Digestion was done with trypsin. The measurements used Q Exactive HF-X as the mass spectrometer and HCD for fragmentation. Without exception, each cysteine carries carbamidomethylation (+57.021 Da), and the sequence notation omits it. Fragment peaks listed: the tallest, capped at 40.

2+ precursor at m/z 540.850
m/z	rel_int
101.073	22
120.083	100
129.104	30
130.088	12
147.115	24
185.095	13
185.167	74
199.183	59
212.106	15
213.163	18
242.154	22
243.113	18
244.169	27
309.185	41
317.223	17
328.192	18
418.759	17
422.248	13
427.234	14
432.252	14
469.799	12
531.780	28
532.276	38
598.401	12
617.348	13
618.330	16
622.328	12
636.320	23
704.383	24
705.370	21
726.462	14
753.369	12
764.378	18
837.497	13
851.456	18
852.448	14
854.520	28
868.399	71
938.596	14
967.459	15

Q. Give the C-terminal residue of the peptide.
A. Lysine, K.

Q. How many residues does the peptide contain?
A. 9 residues in total.

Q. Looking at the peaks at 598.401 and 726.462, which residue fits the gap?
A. The residue mass of glutamine (Q) is 128.059, which matches the gap of 128.061.

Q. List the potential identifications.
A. LIQQLQLPK
Confidence: near certain
Close rivals: none in contention

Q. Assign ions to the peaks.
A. 199.183 -> a2; 129.104 -> y1-H2O; 854.520 -> y7; 244.169 -> y2; 147.115 -> y1; 101.073 -> imm Q; 726.462 -> y6; 837.497 -> y7-NH3; 130.088 -> y1-NH3; 598.401 -> y5

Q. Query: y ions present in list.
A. y1, y2, y5, y6 and y7.